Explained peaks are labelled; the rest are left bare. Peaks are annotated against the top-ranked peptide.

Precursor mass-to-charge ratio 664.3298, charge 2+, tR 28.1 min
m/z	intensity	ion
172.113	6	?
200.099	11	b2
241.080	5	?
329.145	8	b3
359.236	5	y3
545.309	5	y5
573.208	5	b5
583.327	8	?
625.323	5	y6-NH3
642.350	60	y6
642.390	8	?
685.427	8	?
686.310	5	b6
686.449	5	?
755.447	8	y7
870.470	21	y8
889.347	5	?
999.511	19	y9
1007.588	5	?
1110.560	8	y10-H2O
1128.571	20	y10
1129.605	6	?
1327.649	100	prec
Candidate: AQEEDLPADALR (almost certain, 99%)
Theoretical neutral mass: 1326.6416 Da | Cleavages seen: 7 of 11 | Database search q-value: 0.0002 | Protein: Ribosomal RNA small subunit methyltransferase I (rsmI, P67088) | Order not shown by the fragments: A1-Q2, A8-D9, A10-R12

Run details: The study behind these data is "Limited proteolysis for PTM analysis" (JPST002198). Digestion protease: trypsin. Analysis was carried out on TripleTOF 5600.